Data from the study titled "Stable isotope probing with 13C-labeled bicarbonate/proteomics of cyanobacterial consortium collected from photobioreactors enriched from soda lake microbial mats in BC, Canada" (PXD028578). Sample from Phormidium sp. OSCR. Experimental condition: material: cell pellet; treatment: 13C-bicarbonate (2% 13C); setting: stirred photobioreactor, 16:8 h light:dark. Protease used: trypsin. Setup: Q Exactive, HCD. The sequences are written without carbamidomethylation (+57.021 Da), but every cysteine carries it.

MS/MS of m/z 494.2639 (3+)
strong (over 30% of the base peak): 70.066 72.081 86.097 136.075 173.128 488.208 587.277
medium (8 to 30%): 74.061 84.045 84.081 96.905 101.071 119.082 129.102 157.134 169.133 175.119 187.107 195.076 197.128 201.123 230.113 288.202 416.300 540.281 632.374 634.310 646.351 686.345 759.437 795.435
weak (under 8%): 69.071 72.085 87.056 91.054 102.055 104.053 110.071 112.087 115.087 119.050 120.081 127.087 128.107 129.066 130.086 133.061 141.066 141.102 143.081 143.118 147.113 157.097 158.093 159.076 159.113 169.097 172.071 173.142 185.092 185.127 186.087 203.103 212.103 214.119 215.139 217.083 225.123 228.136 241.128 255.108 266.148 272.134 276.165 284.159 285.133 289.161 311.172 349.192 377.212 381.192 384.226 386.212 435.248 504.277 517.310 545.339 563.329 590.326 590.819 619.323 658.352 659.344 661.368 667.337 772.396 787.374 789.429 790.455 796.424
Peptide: DRTDVVYSEIRK
ID confidence: very high, 99%
Elemental formula: C63H105N19O22; Precursor mass error: +1.2 ppm; Share of listed intensity explained: 48%; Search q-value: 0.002; Observed mass: 1479.770 Da; Order not shown by the fragments: D1-R2, T3-D4, I10-R11
Interpreted peaks: [(72.081, "imm V"), (74.061, "y1++"), (84.045, "imm E-H2O"), (84.081, "imm K-NH3"), (86.097, "imm L/I"), (102.055, "imm E"), (112.087, "imm R-NH3"), (129.102, "y1-H2O"), (130.086, "y1-NH3"), (136.075, "imm Y"), (147.113, "y1"), (217.083, "internal TD"), (255.108, "b2-NH3"), (272.134, "b2"), (416.300, "y3"), (488.208, "b4"), (545.339, "y4"), (587.277, "b5"), (632.374, "y5"), (658.352, "a6"), (686.345, "b6"), (795.435, "y6")]